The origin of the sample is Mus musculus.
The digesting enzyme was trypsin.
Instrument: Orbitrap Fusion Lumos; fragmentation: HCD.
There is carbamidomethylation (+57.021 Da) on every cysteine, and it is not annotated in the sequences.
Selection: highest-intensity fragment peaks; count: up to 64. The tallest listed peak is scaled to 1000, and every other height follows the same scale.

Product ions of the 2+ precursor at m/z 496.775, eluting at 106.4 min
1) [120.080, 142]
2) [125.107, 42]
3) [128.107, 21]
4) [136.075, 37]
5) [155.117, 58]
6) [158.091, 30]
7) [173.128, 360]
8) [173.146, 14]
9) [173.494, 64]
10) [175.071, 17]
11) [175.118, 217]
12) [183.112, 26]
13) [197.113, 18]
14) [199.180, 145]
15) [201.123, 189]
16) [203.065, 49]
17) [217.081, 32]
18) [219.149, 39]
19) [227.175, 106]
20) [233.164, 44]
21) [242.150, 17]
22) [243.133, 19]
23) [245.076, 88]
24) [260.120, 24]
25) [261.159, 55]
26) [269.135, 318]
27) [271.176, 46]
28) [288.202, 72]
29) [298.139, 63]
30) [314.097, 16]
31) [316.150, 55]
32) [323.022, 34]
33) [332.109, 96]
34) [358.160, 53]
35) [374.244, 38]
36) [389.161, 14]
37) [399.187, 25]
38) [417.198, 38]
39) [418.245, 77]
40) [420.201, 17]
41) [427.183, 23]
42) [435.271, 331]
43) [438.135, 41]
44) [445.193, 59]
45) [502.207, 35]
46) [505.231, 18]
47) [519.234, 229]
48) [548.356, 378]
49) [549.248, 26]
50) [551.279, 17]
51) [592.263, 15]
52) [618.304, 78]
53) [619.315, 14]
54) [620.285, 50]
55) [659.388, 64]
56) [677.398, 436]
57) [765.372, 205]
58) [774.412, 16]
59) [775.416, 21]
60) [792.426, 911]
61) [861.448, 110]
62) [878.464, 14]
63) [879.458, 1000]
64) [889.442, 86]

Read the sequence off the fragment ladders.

At charge 2+, a precursor m/z of 496.775 gives a neutral mass of 991.535 Da.

y series, reading in from the C-terminus, initial value water plus a proton (19.018):
y1 175.118: +156.100 = R
y2 288.202: +113.084 = L/I
y3 435.271: +147.069 = F
y4 548.356: +113.085 = L/I
y5 677.398: +129.042 = E
y6 792.426: +115.028 = D
y7 879.458: +87.032 = S
From the last y ion to the intact peptide (MH+): 113.08 = L/I

We read the b series from the N-terminus, starting from a proton (1.007):
b2 201.123: +200.116 = possibly L/I + S, or T + V
b3 316.150: +115.027 = D
b4 445.193: +129.043 = E

Matched to LSDEIFLR, 991.534 Da calc. The steps do not tell L from I, so the letters chosen there are not shown by the ladders.

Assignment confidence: firm, 99%
Interpreted peaks: 175.118 is y1, 288.202 is y2, 435.271 is y3, 548.356 is y4, 677.398 is y5, 792.426 is y6, 879.458 is y7, 201.123 is b2, 316.150 is b3, 445.193 is b4, 158.091 is y1-NH3, 271.176 is y2-NH3, 418.245 is y3-NH3, 659.388 is y5-H2O, 774.412 is y6-H2O, 861.448 is y7-H2O, 183.112 is b2-H2O, 298.139 is b3-H2O, 427.183 is b4-H2O, 173.128 is a2, 417.198 is a4, 175.071 is int(SD-CO), 203.065 is int(SD), 217.081 is int(DE-CO), 233.164 is int(IF-CO), 243.133 is int(EI), 245.076 is int(DE), 261.159 is int(IF), 314.097 is int(SDE-H2O), 332.109 is int(SDE), 358.160 is int(DEI), 374.244 is int(IFL), 505.231 is int(DEIF), 120.080 is immonium F